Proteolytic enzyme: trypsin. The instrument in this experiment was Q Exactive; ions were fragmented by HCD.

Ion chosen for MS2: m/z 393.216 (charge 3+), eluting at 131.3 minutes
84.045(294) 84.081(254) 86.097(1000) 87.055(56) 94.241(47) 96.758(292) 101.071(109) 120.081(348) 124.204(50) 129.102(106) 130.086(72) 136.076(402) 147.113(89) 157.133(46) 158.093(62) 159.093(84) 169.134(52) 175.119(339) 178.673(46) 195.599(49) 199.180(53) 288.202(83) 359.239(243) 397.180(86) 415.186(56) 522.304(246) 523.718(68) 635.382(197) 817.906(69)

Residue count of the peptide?
Residue count: 12.

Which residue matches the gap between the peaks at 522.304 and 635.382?
Subtraction gives 113.078, which matches the residue mass of leucine or isoleucine (L/I) (113.084).

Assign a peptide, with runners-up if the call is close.
GGGATAQLYAIR
Match probability: 0.99
Other possibilities: -

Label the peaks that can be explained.
y1 = 175.12, y2 = 288.20, y3 = 359.24, y4 = 522.30, y5 = 635.38, b6 = 415.19, y1-17 = 158.09, b6-18 = 397.18, a2 = 87.06, immonium Q-17 = 84.05, immonium L/I = 86.10, immonium Q = 101.07, immonium Y = 136.08

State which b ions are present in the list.
b6.